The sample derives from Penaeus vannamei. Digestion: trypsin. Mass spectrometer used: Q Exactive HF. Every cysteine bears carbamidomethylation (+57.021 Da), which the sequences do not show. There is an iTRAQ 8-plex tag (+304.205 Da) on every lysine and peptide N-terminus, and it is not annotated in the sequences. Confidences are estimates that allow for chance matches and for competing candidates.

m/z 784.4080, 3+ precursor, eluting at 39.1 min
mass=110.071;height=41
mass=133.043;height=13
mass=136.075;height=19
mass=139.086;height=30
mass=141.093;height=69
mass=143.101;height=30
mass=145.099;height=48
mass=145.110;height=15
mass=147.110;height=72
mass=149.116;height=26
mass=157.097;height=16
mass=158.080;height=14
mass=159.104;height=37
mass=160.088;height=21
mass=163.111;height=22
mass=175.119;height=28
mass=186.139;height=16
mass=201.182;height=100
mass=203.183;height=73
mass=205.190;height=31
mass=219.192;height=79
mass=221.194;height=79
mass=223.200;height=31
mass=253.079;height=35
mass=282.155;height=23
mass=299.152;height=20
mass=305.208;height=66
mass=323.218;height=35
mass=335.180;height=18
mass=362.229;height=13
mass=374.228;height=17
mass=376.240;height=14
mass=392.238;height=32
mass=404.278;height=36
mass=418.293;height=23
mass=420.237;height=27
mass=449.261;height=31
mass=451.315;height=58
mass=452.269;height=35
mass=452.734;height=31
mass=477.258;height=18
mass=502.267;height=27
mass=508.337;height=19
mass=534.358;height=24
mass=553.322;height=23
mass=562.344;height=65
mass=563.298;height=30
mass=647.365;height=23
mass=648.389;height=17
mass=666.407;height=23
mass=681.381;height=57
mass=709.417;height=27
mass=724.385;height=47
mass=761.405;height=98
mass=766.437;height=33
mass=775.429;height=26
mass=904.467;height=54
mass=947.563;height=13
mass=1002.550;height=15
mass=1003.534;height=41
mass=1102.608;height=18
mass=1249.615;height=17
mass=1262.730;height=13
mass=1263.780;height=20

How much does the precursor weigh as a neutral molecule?
2350.202 Da, found by subtracting 1.00728 from the m/z and multiplying the difference by 3.

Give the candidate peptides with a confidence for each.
{"GDGLQEVVSCGALPTPPHGR": "99%"}

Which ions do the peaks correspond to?
  110.071 immonium H
  133.043 immonium C(cam)
  175.119 y1
  282.155 y5++
  362.229 b1
  449.261 a2
  477.258 b2
  563.298 y5
  647.365 b4
  724.385 y14++
  761.405 y7
  775.429 b5
  904.467 b6
  1002.550 y10
  1003.534 b7
  1102.608 b8
  1249.615 y12

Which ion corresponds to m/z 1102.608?
Peak m/z 1102.608 -> b8: the first 8 residues (GDGLQEVV), charge 1+.

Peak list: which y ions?
y1, y5, y7, y10, y12 and y14.

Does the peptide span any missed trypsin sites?
No missed cleavages.